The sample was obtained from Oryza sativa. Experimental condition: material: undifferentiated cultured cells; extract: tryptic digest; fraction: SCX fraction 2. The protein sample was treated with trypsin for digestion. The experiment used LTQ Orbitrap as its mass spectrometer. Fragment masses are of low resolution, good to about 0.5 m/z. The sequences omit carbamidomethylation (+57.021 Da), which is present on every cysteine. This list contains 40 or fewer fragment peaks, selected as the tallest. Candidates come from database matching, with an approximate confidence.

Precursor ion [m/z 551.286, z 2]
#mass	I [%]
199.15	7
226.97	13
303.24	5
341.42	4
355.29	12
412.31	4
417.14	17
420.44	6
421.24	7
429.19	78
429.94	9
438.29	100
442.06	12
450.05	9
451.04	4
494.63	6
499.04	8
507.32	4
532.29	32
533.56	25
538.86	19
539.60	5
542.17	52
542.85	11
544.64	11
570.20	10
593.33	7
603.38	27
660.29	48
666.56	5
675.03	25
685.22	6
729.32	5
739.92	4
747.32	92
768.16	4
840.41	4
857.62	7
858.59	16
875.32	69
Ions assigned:
* 303.24 = y3 +GAR
* 417.14 = y4 +N
* 532.29 = y5 +D
* 603.38 = y6 +A
* 660.29 = y7 +G
* 747.32 = y8 +S
* 875.32 = y9 +Q
* 438.29 = y9 2+
* 494.63 = y10 2+ +I
* 226.97 = b2 +LI
* 355.29 = b3 +Q
* 442.06 = b4 +S
* 499.04 = b5 +G
* 570.20 = b6 +A
* 685.22 = b7 +D
* 729.32 = y8-H2O
* 199.15 = a2
* 542.17 = precursor-H2O 2+
Candidate: LIQSGADNGAR
Assignment confidence: 99%
Modifications: none
Monoisotopic mass: 1100.5574 Da
Share of listed intensity explained: 66%
Backbone bonds with an ion: 8 of 10
Order not shown by the fragments: G9-R11